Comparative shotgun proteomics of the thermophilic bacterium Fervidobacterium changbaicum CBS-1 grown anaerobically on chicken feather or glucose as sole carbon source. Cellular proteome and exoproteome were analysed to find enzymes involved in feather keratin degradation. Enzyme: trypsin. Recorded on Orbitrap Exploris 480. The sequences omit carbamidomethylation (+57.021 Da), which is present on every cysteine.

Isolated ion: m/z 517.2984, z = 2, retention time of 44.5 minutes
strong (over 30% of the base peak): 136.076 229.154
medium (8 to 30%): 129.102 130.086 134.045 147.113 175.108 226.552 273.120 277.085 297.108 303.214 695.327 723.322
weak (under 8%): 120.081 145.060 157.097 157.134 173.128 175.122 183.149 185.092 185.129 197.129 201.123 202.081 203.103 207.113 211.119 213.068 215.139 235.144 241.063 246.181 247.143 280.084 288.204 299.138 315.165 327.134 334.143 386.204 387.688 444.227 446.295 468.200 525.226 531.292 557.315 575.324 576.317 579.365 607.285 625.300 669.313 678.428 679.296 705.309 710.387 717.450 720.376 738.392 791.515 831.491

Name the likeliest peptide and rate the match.
TTNSIASIVK
Certainty: secure, 99%

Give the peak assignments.
129.102 y1-H2O, 130.086 y1-NH3, 147.113 y1, 175.108 a2, 185.092 b2-H2O, 203.103 b2, 229.154 y2-NH3, 246.181 y2, 299.138 b3-H2O, 315.165 internal NSI, 386.204 internal NSIA, 446.295 y4, 717.450 y7, 831.491 y8

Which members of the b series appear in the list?
b2.

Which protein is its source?
Glyceraldehyde-3-phosphate dehydrogenase (gap, A0ABX5QUE6), residues 151 to 160.

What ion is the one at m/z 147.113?
m/z 147.113 = y1; the last residue (K), charge 1+.

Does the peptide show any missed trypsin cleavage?
It has none.